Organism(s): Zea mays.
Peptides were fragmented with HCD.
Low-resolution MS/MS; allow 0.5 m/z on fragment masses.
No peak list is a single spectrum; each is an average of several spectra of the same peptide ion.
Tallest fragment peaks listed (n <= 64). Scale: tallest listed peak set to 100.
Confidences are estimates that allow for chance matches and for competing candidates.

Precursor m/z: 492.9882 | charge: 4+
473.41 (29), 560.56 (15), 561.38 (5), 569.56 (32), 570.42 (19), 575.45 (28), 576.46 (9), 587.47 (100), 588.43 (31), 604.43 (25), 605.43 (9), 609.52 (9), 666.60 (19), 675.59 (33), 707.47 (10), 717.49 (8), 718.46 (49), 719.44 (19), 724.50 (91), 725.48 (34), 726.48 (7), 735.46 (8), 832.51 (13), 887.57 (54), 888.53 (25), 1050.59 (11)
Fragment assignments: 473.41 -> y4, 587.47 -> y5 +N, 724.50 -> y6 +H, 887.57 -> y7 +Y, 1050.59 -> y8 +Y, 569.56 -> y9++ +S, 718.46 -> b6, 832.51 -> b7 +N, 707.47 -> y6-NH3, 560.56 -> y9-H2O++, 588.43 -> y5 isotope, 719.44 -> b6 isotope, 725.48 -> y6 isotope, 888.53 -> y7 isotope
First choice: ARDFLDNSYYHNNLAR
Estimated probability: 99%
Modifications: none
Theoretical neutral mass: 1967.9238 Da
Explained intensity: 74%